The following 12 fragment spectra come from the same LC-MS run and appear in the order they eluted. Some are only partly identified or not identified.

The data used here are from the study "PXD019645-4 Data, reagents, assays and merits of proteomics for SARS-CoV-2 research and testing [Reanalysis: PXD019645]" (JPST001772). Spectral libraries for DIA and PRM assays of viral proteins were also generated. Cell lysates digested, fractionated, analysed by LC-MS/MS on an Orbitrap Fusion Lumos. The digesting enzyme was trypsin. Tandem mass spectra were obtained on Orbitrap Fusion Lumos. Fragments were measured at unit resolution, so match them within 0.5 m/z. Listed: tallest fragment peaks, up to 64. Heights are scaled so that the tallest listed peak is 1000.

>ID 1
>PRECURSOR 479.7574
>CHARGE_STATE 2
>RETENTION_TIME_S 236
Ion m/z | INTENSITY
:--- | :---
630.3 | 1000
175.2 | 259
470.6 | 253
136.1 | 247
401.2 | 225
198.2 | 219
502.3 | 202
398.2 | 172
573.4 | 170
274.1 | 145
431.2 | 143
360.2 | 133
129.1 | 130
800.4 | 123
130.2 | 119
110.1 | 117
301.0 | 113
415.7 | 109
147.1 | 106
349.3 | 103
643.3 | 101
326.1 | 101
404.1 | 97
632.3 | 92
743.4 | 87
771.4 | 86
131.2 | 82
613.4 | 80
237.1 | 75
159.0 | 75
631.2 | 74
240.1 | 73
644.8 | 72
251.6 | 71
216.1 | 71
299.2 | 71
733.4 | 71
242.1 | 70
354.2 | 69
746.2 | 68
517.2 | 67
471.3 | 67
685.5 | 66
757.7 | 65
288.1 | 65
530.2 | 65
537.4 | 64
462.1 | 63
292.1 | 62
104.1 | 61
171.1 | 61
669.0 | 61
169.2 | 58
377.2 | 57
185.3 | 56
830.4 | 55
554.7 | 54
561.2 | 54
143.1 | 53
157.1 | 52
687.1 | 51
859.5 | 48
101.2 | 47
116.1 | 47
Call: ASGLGAAAGQR
Confidence: near certain
PTMs: none | Chemical formula: C38H67N15O14
Annotated peaks: {"157.1": "y1-H2O", "159.0": "b2", "175.2": "y1", "198.2": "b3-H2O", "216.1": "b3", "251.6": "y5++", "360.2": "y3", "401.2": "y9++", "431.2": "y4", "470.6": "precursor-H2O++", "502.3": "y5", "573.4": "y6", "630.3": "y7", "631.2": "y7 iso1", "743.4": "y8", "800.4": "y9"}

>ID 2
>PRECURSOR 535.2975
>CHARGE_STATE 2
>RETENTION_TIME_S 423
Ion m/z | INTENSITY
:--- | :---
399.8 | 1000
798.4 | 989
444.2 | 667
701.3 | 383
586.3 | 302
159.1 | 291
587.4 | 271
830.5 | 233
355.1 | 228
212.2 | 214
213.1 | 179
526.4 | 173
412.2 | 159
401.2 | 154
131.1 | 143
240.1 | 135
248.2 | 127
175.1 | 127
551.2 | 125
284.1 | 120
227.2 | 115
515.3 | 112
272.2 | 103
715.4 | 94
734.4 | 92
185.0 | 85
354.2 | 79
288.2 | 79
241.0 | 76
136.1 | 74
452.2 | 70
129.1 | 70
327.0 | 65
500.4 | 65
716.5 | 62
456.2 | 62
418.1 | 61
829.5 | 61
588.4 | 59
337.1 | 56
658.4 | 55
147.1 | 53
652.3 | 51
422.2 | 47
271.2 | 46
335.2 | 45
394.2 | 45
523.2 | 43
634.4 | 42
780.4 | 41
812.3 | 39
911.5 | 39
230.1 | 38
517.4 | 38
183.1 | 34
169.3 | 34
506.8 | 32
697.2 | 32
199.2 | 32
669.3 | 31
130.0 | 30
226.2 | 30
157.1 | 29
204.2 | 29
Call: SALPDAAPVTK
Confidence: near certain
PTMs: none | Chemical formula: C47H80N12O16
Annotated peaks: {"129.1": "y1-H2O", "131.1": "a2", "147.1": "y1", "159.1": "b2", "230.1": "y2-H2O", "248.2": "y2", "272.2": "b3", "399.8": "y8++", "444.2": "y4", "515.3": "y5", "526.4": "precursor-H2O++", "586.3": "y6", "701.3": "y7", "780.4": "y8-H2O", "798.4": "y8", "911.5": "y9"}

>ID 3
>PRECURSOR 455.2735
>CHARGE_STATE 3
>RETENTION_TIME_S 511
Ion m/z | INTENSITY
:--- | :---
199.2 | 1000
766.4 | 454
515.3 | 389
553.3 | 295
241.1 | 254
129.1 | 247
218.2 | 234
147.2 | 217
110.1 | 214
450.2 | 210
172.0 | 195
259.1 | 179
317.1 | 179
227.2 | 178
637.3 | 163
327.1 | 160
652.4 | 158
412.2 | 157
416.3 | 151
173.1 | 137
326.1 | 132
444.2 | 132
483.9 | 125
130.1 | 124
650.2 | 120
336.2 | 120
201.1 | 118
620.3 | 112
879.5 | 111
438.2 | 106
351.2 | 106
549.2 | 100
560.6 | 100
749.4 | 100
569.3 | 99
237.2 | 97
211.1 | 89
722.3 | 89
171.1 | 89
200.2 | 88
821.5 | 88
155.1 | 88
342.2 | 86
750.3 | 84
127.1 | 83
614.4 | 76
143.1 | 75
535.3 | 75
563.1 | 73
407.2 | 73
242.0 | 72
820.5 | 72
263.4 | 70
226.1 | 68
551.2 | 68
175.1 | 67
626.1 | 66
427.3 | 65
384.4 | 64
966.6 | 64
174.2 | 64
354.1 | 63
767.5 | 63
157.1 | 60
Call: LLGNSLNVHVVAK
Confidence: near certain
PTMs: none | Chemical formula: C61H106N18O17
Annotated peaks: {"110.1": "immonium H", "129.1": "y1-H2O", "147.2": "y1", "199.2": "a2", "218.2": "y2", "227.2": "b2", "317.1": "y3", "416.3": "y4", "483.9": "y9++", "515.3": "b10-H2O++", "535.3": "y5-H2O", "553.3": "y5", "569.3": "y11++", "626.1": "y12++", "652.4": "y6", "766.4": "y7", "767.5": "y7 iso1", "879.5": "y8", "966.6": "y9"}

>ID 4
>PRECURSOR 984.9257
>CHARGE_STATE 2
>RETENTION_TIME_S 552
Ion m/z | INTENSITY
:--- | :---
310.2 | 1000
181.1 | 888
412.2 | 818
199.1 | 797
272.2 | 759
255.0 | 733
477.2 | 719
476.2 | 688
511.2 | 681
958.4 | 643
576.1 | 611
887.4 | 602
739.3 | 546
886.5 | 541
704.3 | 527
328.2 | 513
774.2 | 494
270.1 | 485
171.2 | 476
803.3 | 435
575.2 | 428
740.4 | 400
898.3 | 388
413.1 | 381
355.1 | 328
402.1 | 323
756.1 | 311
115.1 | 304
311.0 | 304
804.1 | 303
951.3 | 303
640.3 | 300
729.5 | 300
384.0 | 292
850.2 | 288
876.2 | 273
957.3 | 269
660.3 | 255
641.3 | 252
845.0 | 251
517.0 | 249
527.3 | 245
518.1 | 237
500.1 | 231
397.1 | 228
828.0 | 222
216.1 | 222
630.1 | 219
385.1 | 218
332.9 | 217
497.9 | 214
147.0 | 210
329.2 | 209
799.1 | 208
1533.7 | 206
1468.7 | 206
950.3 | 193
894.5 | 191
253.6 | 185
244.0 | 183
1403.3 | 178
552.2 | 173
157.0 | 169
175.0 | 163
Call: SSPTEGC(+57.02)NDAFVEVGM(+15.99)PR
Confidence: near certain
PTMs: carbamidomethylation on C7 and oxidation on M16 | Chemical formula: C80H125N23O31S2
Annotated peaks: {"147.0": "a2", "157.0": "b2-H2O or y1-H2O", "175.0": "b2 or y1", "244.0": "a3", "272.2": "y2 or b3", "355.1": "b4-H2O", "476.2": "y4", "511.2": "y9++", "575.2": "y5", "704.3": "y6", "799.1": "y14++", "803.3": "y7", "898.3": "y16++", "950.3": "y8", "1533.7": "b15-NH3"}

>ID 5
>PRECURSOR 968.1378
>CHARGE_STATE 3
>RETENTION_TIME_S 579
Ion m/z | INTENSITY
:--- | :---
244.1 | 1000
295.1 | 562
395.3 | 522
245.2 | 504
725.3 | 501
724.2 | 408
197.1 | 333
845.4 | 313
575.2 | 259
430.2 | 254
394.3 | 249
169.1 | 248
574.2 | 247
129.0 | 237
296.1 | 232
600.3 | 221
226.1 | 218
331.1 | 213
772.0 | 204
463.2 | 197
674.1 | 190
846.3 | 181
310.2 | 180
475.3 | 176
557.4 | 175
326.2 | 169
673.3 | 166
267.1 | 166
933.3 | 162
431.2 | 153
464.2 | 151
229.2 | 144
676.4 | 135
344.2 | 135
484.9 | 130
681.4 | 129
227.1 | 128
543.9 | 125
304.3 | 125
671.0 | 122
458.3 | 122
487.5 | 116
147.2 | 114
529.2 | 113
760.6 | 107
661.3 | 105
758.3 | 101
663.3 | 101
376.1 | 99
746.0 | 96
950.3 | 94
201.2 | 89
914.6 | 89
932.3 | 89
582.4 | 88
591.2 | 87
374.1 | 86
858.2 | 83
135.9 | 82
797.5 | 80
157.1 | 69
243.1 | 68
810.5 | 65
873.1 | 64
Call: VEDKPFEETGVEPVLETASSSAHSTQK
Confidence: near certain
PTMs: none | Chemical formula: C124H196N32O48
Annotated peaks: {"147.2": "y1", "229.2": "b2", "326.2": "b3-H2O", "344.2": "b3", "376.1": "y3", "463.2": "y4", "591.2": "y17+++", "600.3": "y5", "674.1": "y13++", "758.3": "y7", "772.0": "y15++", "845.4": "y8 or b7", "914.6": "y18++", "932.3": "y9"}

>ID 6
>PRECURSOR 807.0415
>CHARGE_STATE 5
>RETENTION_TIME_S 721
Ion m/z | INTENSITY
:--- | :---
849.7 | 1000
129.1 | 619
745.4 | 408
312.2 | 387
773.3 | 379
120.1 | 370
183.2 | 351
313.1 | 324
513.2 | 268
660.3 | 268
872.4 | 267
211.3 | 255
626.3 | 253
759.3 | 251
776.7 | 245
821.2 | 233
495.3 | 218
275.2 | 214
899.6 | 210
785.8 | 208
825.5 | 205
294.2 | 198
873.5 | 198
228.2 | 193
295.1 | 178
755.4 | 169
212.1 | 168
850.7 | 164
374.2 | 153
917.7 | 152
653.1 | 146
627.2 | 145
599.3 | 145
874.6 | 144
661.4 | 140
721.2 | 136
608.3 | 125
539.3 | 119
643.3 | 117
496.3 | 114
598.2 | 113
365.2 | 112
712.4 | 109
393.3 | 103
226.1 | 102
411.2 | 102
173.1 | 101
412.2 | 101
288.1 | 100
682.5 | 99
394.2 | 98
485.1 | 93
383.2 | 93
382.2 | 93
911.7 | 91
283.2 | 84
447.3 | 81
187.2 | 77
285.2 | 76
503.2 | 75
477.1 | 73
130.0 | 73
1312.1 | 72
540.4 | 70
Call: IPNTSLFVPLTVKPQGPSADGDVGAELTRPLDKNEVKK
Confidence: very likely
PTMs: none | Chemical formula: C179H296N48O57
Annotated peaks: {"120.1": "immonium F", "129.1": "y1-H2O", "183.2": "a2", "275.2": "y2", "374.2": "y3", "495.3": "b5-H2O", "503.2": "y4", "513.2": "b5", "599.3": "y5-H2O", "608.3": "b6-H2O", "626.3": "b6", "745.4": "y6", "755.4": "b7-H2O", "773.3": "b7", "821.2": "y14++", "849.7": "y15++", "872.4": "b8"}

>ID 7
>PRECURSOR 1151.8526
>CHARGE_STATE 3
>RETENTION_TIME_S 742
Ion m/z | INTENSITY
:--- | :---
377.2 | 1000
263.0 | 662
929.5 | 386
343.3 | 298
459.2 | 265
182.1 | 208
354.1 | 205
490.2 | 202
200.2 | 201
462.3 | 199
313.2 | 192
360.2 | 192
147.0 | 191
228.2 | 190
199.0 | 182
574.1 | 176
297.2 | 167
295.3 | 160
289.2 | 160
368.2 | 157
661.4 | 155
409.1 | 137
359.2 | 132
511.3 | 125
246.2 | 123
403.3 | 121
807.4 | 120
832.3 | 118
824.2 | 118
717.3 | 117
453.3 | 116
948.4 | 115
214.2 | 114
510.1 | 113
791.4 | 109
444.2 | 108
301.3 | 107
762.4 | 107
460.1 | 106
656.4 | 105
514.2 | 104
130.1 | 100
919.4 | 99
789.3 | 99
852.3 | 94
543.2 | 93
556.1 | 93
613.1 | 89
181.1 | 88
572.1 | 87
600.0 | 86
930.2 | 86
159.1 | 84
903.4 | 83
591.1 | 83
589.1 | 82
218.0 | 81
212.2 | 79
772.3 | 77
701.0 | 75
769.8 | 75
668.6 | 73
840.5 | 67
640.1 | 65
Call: DM(+15.99)NLTGC(+57.02)LESGGSEEPGGIGVGEKDWTSDVNVK
Confidence: very likely
PTMs: oxidation on M2 and carbamidomethylation on C7 | Chemical formula: C142H225N39O57S2
Annotated peaks: {"130.1": "y1-NH3", "147.0": "y1", "159.1": "immonium W", "246.2": "y2", "263.0": "b2", "360.2": "y3", "377.2": "b3", "459.2": "y4", "460.1": "y4 iso1", "490.2": "b4", "661.4": "y6", "762.4": "y7", "903.4": "b8-H2O", "929.5": "y18++", "948.4": "y8"}

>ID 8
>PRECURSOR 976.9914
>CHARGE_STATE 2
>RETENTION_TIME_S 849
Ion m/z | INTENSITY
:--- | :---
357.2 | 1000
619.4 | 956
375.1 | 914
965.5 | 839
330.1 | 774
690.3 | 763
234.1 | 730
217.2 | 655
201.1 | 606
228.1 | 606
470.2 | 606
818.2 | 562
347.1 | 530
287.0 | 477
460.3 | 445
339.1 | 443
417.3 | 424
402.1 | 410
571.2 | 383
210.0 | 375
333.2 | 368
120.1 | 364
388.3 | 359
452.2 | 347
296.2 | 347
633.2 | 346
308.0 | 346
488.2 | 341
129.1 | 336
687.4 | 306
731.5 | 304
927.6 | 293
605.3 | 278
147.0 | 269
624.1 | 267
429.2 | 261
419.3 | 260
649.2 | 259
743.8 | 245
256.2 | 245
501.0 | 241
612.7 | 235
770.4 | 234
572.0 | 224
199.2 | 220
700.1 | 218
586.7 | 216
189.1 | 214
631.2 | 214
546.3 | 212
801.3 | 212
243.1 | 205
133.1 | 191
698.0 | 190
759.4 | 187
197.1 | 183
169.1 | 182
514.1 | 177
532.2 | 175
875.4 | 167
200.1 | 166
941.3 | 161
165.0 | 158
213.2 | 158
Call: ASSEIVC(+57.02)QLFQASQAVSK
Confidence: near certain
PTMs: carbamidomethylation on C7 | Chemical formula: C83H137N23O29S
Annotated peaks: {"120.1": "immonium F", "129.1": "y1-H2O", "147.0": "y1", "228.1": "b3-H2O", "234.1": "y2", "333.2": "y3", "375.1": "b4", "470.2": "b5-H2O", "488.2": "b5", "532.2": "y5", "619.4": "y6", "690.3": "y7", "801.3": "y8-NH3", "818.2": "y8", "875.4": "b8", "965.5": "y9"}

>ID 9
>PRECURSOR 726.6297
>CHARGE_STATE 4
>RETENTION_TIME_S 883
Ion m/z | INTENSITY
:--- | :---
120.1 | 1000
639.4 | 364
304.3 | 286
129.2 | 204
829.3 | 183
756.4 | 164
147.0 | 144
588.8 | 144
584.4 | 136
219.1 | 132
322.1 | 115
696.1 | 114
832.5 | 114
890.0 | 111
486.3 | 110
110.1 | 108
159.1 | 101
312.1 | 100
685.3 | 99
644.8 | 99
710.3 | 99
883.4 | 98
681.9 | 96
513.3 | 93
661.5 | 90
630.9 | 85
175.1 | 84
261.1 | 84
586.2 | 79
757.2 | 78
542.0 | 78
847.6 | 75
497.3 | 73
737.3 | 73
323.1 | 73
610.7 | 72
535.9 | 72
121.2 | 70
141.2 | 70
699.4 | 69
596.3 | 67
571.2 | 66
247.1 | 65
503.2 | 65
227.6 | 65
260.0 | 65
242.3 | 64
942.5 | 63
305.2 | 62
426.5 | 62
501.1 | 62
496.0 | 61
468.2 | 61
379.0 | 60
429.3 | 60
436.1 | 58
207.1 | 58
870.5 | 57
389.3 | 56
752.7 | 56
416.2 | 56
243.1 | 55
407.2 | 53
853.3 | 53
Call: SSFVC(+57.02)VLLSHGEEGIIFGTNGPVDLKK
Confidence: very likely
PTMs: carbamidomethylation on C5 | Chemical formula: C130H207N33O40S
Annotated peaks: {"110.1": "immonium H", "120.1": "immonium F", "129.2": "y1-H2O", "147.0": "y1", "175.1": "b2", "322.1": "b3", "486.3": "y4-NH3 or y9++", "503.2": "y4", "584.4": "y5-H2O", "644.8": "y12++", "699.4": "y6", "756.4": "y7", "870.5": "y8"}

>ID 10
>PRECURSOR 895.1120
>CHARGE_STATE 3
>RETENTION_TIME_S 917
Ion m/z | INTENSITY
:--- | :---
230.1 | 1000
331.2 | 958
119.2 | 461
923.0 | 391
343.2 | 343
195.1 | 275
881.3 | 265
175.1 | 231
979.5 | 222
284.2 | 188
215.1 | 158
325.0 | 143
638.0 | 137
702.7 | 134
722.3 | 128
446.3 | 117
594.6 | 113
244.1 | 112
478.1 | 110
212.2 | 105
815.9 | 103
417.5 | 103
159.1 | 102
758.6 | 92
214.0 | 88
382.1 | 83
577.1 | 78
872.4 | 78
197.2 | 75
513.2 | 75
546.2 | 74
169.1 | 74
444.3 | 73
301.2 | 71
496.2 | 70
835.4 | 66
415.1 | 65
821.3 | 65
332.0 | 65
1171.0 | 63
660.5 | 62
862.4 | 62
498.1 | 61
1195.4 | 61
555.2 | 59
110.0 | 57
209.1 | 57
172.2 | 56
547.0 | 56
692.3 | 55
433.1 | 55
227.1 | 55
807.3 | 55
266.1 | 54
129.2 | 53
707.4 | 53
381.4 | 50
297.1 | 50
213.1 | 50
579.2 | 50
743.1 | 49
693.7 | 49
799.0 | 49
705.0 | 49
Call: TQLTSM(+15.99)LMMNLESRPVIFEDVGR
Confidence: toss-up
Close rivals: TQLTSMLM(+15.99)MNLESRPVIFEDVGR, long shot
The peaks do not settle the modification site.
Annotated peaks for the leading candidate: {"175.1": "y1", "212.2": "b2-H2O", "214.0": "y2-H2O", "215.1": "y2-NH3", "230.1": "b2", "331.2": "y3", "343.2": "b3", "444.3": "b4", "446.3": "y4", "513.2": "b5-H2O", "594.6": "y10++", "638.0": "y11++", "702.7": "y12++", "722.3": "y6", "815.9": "y14++", "835.4": "y7", "881.3": "y15++", "1171.0": "y20++"}

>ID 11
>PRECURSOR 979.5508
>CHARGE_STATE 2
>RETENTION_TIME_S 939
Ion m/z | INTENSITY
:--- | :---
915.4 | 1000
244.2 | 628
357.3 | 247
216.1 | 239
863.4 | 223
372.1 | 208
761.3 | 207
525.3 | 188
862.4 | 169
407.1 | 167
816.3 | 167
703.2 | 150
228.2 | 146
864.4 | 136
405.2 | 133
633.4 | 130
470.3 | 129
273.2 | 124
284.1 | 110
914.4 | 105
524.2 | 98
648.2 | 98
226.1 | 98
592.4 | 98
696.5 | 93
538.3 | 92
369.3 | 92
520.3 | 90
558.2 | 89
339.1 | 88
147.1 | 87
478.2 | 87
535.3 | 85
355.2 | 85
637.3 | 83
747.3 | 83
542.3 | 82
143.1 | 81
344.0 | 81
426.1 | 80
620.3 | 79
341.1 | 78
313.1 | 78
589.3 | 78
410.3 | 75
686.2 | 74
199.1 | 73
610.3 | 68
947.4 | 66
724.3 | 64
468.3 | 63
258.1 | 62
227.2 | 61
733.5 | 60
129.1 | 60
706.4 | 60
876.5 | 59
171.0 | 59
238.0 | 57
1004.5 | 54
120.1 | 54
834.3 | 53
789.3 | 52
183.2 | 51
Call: GLINTGVLSVGADQYLLPK
Confidence: near certain
PTMs: none | Chemical formula: C89H148N22O27
Annotated peaks: {"129.1": "y1-H2O", "143.1": "a2", "147.1": "y1", "171.0": "b2", "226.1": "y2-H2O", "244.2": "y2", "284.1": "b3", "339.1": "y3-H2O", "357.3": "y3", "470.3": "y4", "538.3": "b6-H2O", "633.4": "y5", "637.3": "b7-H2O", "761.3": "y6", "876.5": "y7", "947.4": "y8", "1004.5": "y9"}

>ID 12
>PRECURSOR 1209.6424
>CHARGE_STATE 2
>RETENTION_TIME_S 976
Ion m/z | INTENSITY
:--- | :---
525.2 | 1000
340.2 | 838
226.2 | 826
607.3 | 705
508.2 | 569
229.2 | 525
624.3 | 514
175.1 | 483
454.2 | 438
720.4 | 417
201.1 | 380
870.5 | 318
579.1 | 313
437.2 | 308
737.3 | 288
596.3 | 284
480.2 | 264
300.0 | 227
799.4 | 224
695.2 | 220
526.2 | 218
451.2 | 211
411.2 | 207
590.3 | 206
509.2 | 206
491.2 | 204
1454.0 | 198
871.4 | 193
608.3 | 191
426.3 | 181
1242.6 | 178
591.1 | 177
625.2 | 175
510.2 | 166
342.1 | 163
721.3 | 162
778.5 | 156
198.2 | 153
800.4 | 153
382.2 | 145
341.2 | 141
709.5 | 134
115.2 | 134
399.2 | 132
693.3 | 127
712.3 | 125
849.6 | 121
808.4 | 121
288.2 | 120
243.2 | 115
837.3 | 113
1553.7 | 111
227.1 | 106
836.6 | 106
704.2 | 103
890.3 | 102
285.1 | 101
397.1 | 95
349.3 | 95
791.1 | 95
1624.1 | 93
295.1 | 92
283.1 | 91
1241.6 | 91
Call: DLLPQNNAVLVASGGVASNFYIR
Confidence: near certain
PTMs: none | Chemical formula: C108H172N30O33
Annotated peaks: {"175.1": "y1", "201.1": "a2", "229.2": "b2", "288.2": "y2", "342.1": "b3", "411.2": "a4", "451.2": "y3", "712.3": "y5", "778.5": "b7-NH3", "799.4": "y6", "849.6": "b8-NH3", "870.5": "y7", "871.4": "y7 iso1", "1241.6": "y12"}